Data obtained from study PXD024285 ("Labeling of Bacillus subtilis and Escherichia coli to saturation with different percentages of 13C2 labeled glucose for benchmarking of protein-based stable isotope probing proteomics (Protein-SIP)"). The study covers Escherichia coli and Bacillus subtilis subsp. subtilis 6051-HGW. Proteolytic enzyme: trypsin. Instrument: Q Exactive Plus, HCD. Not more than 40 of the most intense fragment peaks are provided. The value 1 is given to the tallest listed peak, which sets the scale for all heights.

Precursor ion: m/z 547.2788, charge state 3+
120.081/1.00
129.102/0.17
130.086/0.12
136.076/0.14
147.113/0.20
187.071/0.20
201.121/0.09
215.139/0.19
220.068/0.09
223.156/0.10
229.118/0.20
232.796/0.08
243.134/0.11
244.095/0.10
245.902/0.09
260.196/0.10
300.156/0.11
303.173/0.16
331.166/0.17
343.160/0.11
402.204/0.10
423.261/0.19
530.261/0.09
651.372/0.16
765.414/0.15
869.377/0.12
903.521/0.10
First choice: ELVEAGEFNEVYIK
Probability correct: 0.90
Modifications: none; Matched intensity: 75%; Backbone bonds with an ion: 6 of 13; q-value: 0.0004; Protein match: Probable adenylyl-sulfate kinase (cysC, O34577); Protein positions: 118-131; Protein's organism: Bacillus subtilis; Measured neutral mass: 1638.815 Da
Peak identities: 147.11 y1, 260.20 y2, 423.26 y3, 651.37 y5, 765.41 y6, 243.13 b2, 129.10 y1-H2O, 130.09 y1-NH3, 215.14 a2, 187.07 GE internal, 201.12 VE-CO internal, 229.12 VE internal, 244.10 NE internal, 300.16 VEA internal, 343.16 NEV internal, 120.08 immonium F, 136.08 immonium Y